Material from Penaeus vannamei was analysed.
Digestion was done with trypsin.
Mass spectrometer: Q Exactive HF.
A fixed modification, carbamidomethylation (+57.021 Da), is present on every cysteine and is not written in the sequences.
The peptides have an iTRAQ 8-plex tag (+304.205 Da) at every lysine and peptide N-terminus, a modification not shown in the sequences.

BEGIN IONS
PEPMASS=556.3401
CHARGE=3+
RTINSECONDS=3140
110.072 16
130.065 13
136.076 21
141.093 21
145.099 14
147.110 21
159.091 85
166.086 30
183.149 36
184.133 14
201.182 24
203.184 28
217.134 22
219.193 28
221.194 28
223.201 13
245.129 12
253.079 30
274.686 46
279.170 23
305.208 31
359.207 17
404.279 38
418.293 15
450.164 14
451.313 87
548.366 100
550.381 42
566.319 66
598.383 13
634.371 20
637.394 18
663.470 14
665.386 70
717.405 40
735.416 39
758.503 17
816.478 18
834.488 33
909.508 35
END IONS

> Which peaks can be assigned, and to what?
451.31 y1 | 548.37 y2 | 274.69 y2²⁺ | 758.50 y4 | 566.32 b2 | 665.39 b3 | 909.51 b5 | 637.39 a3 | 305.21 whole tag

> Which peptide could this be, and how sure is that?
1) FNVPFPLPK, 98%

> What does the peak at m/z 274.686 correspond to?
You are looking at y2²⁺ at m/z 274.686, which corresponds to the last 2 residues (PK), charge 2+.

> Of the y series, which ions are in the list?
y1, y2 and y4.

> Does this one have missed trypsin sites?
No missed sites.

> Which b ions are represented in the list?
b2, b3 and b5.